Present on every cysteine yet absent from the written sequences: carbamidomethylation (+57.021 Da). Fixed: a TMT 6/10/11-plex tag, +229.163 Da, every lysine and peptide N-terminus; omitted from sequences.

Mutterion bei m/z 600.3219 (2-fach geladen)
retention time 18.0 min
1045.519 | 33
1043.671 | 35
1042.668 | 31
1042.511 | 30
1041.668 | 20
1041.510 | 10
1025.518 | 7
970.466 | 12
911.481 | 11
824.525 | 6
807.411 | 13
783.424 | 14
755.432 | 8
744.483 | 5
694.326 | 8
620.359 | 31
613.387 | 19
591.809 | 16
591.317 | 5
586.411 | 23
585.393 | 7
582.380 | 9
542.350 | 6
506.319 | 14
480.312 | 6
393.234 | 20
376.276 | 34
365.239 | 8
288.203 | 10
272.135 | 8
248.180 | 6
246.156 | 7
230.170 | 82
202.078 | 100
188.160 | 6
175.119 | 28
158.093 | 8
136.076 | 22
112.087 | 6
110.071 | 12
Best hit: YLNYQNR, 0.99
Modifications: only the fixed ones; Precursor mass error: -0.4 ppm; Share of listed intensity explained: 42%; Cleavages seen: 6 of 6; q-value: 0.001; Specificity: one end was not made by the enzyme; Residues whose order the peaks leave open: none
Marked peaks:
112.087 imm R-NH3
136.076 imm Y
158.093 y1-NH3
175.119 y1
230.170 tag ion
272.135 y2-NH3
365.239 a1
393.234 b1
506.319 b2
591.317 precursor-H2O(2+)
591.809 precursor-NH3(2+)
620.359 b3
694.326 y5
755.432 a4
783.424 b4
807.411 y6
911.481 b5
1025.518 b6

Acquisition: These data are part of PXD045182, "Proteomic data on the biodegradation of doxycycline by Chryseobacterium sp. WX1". The sample derives from Chryseobacterium sp. P567. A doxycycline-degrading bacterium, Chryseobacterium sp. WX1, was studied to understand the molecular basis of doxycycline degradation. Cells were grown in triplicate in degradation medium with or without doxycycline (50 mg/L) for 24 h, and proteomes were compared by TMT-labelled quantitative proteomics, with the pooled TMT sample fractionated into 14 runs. Recorded for this sample: strain: WX1; material: cells; time: 24 h; medium: doxycycline degradation medium. Protein cleavage by trypsin. Note that the data were acquired on Orbitrap Exploris 480 with HCD fragmentation.